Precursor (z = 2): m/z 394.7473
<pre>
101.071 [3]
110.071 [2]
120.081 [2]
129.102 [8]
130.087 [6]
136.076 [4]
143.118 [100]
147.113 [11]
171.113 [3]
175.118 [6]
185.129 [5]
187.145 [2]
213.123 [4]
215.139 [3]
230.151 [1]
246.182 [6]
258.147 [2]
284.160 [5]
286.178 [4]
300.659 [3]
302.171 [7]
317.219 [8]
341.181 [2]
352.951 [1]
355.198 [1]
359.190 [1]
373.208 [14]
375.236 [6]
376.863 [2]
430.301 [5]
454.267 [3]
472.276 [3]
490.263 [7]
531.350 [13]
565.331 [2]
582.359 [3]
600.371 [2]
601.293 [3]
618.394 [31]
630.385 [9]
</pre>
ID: [Carbamidomethyl]-ISTLAVK (fairly high, 85%); none of these (very low, 15%)
Modified residues: carbamidomethylation on the N-terminus; Molecular formula: C35H65N9O11; Calculated mass: 787.4804 Da; Mass error: -0.4 ppm; Intensity explained: 71%; Bond coverage: 6 of 6; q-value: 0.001; Organism: Saccharomyces cerevisiae; Measured neutral mass: 787.480 Da
What each peak is: y1-H2O 129.10, y1-NH3 130.09, a1 143.12, y1 147.11, b1 171.11, internal LA 185.13, internal TL-CO 187.15, internal TL 215.14, a2 230.15, y2 246.18, b2 258.15, internal STL-H2O 284.16, internal TLA 286.18, internal STL 302.17, y3 317.22, b3-H2O 341.18, b3 359.19, internal STLA 373.21, y4 430.30, b4-H2O 454.27, b4 472.28, y5 531.35, y6-H2O 600.37

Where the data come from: Sample: Saccharomyces cerevisiae. Conditions of this sample: material: mitochondria. Proteolysis was carried out with trypsin. Recorded on Orbitrap Exploris 480.